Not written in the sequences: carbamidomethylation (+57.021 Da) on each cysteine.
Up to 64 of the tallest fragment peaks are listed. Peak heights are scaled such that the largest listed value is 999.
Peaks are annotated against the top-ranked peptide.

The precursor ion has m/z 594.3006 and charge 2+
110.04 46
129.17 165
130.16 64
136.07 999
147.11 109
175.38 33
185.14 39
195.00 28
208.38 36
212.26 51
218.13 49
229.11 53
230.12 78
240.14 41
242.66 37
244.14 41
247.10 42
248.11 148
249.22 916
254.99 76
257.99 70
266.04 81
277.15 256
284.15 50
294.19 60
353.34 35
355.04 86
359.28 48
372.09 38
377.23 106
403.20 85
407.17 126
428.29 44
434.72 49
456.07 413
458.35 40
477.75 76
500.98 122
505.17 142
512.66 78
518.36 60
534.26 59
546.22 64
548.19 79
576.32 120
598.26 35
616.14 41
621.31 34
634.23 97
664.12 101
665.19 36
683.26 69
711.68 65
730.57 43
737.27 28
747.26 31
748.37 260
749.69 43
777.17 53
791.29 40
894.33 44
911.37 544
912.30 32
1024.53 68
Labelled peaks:
ion	m/z
y1-H2O	129.17
y1	147.11
y2-H2O	230.12
y2	248.11
a2	249.22
b2	277.15
y3	377.23
y7(2+)	456.07
y4	505.17
y5	634.23
b5	683.26
y6	748.37
y7-NH3	894.33
y7	911.37
y7 13C	912.30
Matches:
* YLYNEKETK	0.99
Chemical formula: C54H82N12O18
Measured neutral mass: 1186.587 Da
Order not shown by the fragments: Y1-L2

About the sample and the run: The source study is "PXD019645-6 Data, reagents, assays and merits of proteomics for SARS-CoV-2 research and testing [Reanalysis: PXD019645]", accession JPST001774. Cell line lysates digested to peptides, analysed on an Orbitrap Fusion Lumos; includes stable isotope labelled and PRM assays; these runs are reprocessed search results. The peptides come from proteins digested with trypsin. Instrument: Orbitrap Fusion Lumos. MS2 resolution: low (0.5 m/z tolerance).